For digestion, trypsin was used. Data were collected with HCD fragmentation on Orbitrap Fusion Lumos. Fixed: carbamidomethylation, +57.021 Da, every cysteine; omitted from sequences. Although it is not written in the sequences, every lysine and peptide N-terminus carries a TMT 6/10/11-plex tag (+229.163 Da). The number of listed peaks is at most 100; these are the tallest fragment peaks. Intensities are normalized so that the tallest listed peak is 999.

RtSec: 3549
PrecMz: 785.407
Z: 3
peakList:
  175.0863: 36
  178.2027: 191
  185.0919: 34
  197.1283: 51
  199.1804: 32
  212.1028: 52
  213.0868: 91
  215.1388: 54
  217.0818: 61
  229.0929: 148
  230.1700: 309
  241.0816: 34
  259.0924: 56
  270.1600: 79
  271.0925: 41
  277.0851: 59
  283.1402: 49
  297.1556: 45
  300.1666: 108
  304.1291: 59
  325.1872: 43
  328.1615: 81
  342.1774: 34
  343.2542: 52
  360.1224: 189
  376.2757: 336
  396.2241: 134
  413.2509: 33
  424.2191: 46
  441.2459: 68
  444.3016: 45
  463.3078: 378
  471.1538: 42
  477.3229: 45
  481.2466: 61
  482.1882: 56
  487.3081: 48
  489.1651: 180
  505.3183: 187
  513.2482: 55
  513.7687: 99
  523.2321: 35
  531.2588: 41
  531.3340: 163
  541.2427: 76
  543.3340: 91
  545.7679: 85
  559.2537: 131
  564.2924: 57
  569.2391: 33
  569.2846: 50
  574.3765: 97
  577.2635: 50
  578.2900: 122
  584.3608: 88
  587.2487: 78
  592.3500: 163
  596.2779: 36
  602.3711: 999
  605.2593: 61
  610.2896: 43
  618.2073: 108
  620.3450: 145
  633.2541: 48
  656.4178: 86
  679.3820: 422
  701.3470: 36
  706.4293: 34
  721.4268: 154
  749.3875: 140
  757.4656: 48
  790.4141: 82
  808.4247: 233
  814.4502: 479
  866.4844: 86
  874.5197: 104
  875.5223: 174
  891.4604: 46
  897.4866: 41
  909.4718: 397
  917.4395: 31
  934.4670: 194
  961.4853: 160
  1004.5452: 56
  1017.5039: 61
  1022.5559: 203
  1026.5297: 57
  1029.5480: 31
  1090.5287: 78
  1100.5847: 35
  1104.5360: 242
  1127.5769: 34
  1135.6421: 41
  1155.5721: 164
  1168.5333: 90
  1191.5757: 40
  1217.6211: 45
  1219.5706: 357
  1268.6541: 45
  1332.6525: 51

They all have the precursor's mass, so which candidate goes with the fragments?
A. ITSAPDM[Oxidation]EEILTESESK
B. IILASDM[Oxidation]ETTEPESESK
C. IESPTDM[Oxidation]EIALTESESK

A fits best. Tally of matched b and y ions: 17 for A, 6 for B and 9 for C.

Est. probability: 99%
Peak annotations:
185.0919	int PD-CO
197.1283	int LT-H2O
213.0868	int PD
215.1388	int LT
217.0818	int ES
230.1700	whole tag
241.0816	int EE-H2O
259.0924	int EE
277.0851	int M[Oxidation]E
343.2542	b1
360.1224	int PDM[Oxidation]
376.2757	y1
444.3016	b2
463.3078	y2
489.1651	int PDM[Oxidation]E
531.3340	b3
574.3765	a4
584.3608	b4-H2O
592.3500	y3
602.3711	b4
618.2073	int PDM[Oxidation]EE
679.3820	y4
790.4141	y5-H2O
808.4247	y5
814.4502	b6
891.4604	y6-H2O
897.4866	b7-CH4SO
909.4718	y6
961.4853	b7
1004.5452	y7-H2O
1022.5559	y7
1026.5297	b8-CH4SO
1090.5287	b8
1135.6421	y8
1155.5721	b9-CH4SO
1191.5757	a9
1219.5706	b9
1268.6541	b10-CH4SO
1332.6525	b10